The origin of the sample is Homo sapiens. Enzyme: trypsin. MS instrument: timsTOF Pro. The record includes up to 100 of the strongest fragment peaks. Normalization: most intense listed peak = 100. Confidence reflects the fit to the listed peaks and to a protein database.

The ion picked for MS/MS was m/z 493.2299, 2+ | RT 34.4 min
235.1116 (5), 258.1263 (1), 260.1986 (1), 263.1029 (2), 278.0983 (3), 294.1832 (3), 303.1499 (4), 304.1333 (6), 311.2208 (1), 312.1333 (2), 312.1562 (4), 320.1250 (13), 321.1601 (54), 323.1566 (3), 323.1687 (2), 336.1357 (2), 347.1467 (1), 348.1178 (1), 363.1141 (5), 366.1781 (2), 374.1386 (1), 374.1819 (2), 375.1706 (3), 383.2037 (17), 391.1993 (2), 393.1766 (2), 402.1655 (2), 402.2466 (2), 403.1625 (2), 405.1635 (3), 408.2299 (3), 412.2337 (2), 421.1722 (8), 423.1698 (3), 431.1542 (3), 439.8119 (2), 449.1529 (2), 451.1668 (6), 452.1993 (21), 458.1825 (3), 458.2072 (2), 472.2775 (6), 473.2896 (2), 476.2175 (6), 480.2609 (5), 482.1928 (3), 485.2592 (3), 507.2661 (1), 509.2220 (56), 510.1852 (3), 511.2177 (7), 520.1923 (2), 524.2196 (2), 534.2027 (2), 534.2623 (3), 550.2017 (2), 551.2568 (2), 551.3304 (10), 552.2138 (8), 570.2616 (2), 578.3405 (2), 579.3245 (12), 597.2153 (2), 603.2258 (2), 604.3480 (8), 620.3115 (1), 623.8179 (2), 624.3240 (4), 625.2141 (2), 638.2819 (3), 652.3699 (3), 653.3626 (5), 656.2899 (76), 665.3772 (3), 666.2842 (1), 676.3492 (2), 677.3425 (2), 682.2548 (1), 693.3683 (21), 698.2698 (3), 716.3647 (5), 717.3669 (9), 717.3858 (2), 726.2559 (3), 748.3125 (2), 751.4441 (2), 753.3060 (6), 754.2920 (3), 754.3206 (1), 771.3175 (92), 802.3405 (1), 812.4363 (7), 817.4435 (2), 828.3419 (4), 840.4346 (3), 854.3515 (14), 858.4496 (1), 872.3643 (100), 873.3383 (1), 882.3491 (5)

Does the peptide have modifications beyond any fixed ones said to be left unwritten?
Yes, propionamide on C7.

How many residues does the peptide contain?
8 residues.

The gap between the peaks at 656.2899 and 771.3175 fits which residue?
Gap of 115.0276 observed, consistent with residue mass 115.0269 for aspartate (D).

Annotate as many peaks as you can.
321.16 y2 +C[Propionamide]K | 452.20 y3 +M | 509.22 y4 +G | 656.29 y5 +F | 771.32 y6 +D | 872.36 y7 +T | 534.26 b5 | 303.15 y2-H2O | 304.13 y2-NH3 | 753.31 y6-H2O | 754.29 y6-NH3 | 854.35 y7-H2O | 312.16 b3-H2O | 263.10 internal DF | 320.13 internal DFG | 336.14 internal FGM | 363.11 internal GMC[Propionamide] | 421.17 internal TDFG | 451.17 internal DFGM | 510.19 internal FGMC[Propionamide]

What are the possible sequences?
ITDFGMC[Propionamide]K (99%)

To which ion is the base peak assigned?
The ion y7 gives the peak at m/z 872.3643; it corresponds to the last 7 residues (TDFGMCK), charge 1+.

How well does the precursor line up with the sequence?
A theoretical m/z of 493.2277 puts the error at +4.4 ppm.

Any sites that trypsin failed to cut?
Missed cleavages: none.